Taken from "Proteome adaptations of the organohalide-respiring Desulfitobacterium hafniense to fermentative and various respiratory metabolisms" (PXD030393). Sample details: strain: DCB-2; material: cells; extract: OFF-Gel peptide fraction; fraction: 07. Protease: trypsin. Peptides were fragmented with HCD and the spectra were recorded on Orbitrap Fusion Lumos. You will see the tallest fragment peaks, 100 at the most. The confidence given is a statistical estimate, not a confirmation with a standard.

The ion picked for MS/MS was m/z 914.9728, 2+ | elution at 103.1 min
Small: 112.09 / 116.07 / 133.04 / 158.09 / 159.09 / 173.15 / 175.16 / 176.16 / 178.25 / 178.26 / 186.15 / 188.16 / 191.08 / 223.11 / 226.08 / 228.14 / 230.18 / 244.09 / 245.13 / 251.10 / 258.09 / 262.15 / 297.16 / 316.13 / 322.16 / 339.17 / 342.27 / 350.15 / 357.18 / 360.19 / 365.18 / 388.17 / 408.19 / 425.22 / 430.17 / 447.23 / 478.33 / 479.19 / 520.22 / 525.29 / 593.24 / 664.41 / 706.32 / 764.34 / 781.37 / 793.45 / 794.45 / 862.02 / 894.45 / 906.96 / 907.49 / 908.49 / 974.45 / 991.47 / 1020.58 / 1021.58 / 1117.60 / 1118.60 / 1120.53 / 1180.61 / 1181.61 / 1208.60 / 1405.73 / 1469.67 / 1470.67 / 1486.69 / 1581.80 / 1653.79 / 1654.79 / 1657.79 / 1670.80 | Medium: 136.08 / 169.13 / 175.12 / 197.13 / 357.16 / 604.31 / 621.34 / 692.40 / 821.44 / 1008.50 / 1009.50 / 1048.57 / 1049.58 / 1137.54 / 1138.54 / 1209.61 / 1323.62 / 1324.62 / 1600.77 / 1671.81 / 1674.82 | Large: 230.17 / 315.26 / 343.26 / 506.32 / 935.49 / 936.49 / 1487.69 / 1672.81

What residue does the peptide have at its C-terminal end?
R (arginine).

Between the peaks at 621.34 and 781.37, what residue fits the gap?
The step is 160.03; cysteine (C) with carbamidomethylation has residue mass 160.03 and matches it.

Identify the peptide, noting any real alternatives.
1) [+229.1629]-LYWENLC[+57.0215]PVYSR (99%)

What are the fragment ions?
imm R-NH3 112.09, imm C(cam) 133.04, imm Y 136.08, y(1)-NH3 158.09, imm W 159.09, internal PV-CO 169.13, y(1) 175.12, internal PV 197.13, internal YS-CO 223.11, internal EN-H2O 226.08, internal NL 228.14, intact tag 230.17, internal EN 244.09, y(2)-NH3 245.13, internal YS 251.10, internal C[+57.0215]P 258.09, y(2) 262.15, a(1) 315.26, internal WE 316.13, internal YW-CO 322.16, internal ENL-H2O 339.17, b(1) 343.26, internal YW 350.15, internal C[+57.0215]PV 357.16, internal ENL 357.18, internal PVY 360.19, internal NLC[+57.0215] 388.17, y(3)-NH3 408.19, y(3) 425.22, internal WEN 430.17, internal PVYS 447.23, a(2) 478.33, internal YWE 479.19, b(2) 506.32, internal C[+57.0215]PVY 520.22, internal YWEN 593.24, y(5)-NH3 604.31, y(5) 621.34, a(3) 664.41, b(3) 692.40, y(6)-NH3 764.34, y(6) 781.37, a(4) 793.45, b(4) 821.44, y(7) 894.45, a(5) 907.49, b(5) 935.49, b(5) iso1 936.49, y(8)-NH3 991.47, y(8) 1008.50, y(8) iso1 1009.50, a(6) 1020.58, b(6) 1048.57, b(6) iso1 1049.58, y(9) 1137.54, a(7) 1180.61, b(7) 1208.60, y(10) 1323.62, y(11) 1486.69

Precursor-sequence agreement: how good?
The computed m/z is 914.9663; the error is therefore +7.1 ppm.

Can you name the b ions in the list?
b1, b2, b3, b4, b5, b6 and b7.